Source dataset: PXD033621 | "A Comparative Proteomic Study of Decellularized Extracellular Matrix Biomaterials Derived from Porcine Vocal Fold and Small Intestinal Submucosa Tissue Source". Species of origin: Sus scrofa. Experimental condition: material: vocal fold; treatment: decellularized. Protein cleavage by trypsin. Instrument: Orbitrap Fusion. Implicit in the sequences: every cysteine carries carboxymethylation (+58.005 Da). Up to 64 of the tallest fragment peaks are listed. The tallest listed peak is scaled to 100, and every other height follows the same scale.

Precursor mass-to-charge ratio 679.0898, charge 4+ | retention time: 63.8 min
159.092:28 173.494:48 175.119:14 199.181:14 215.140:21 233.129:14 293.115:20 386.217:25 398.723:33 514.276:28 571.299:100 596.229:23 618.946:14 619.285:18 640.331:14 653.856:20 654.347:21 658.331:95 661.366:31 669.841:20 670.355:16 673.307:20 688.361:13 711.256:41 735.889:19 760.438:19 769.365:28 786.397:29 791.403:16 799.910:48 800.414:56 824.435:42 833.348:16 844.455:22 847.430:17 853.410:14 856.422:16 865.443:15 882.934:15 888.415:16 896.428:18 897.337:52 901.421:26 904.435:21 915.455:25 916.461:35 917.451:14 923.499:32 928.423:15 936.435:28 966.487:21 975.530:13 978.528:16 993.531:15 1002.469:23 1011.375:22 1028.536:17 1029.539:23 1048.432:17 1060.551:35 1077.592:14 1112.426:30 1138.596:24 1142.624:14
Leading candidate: EEIHKDLLVTGAYEITDQSGGAGGPR [almost certain, 99%]
Formula: C116H185N33O42; Calculated mass: 2712.3355 Da; Precursor error: -2.0 ppm; Share of listed intensity explained: 39%; Measured neutral mass: 2712.330 Da
Fragment assignments:
159.092 28 unassigned
173.494 48 unassigned
175.119 14 y1
199.181 14 unassigned
215.140 21 unassigned
233.129 14 unassigned
293.115 20 unassigned
386.217 25 y4
398.723 33 unassigned
514.276 28 y6
571.299 100 y7
596.229 23 unassigned
618.946 14 unassigned
619.285 18 unassigned
640.331 14 y8-H2O
653.856 20 b12++
654.347 21 unassigned
658.331 95 y8
661.366 31 unassigned
669.841 20 unassigned
670.355 16 unassigned
673.307 20 unassigned
688.361 13 unassigned
711.256 41 unassigned
735.889 19 unassigned
760.438 19 unassigned
769.365 28 y9-NH3
786.397 29 y9
791.403 16 b14-NH3++
799.910 48 b14++
800.414 56 b14++ 13C
824.435 42 unassigned
833.348 16 unassigned
844.455 22 unassigned
847.430 17 b7-H2O
853.410 14 unassigned
856.422 16 unassigned
865.443 15 b7
882.934 15 unassigned
888.415 16 unassigned
896.428 18 unassigned
897.337 52 unassigned
901.421 26 y10
904.435 21 unassigned
915.455 25 unassigned
916.461 35 y19-NH3++
917.451 14 unassigned
923.499 32 unassigned
928.423 15 unassigned
936.435 28 unassigned
966.487 21 unassigned
975.530 13 unassigned
978.528 16 b8
993.531 15 unassigned
1002.469 23 y11
1011.375 22 unassigned
1028.536 17 b18++
1029.539 23 unassigned
1048.432 17 unassigned
1060.551 35 unassigned
1077.592 14 b9
1112.426 30 unassigned
1138.596 24 unassigned
1142.624 14 unassigned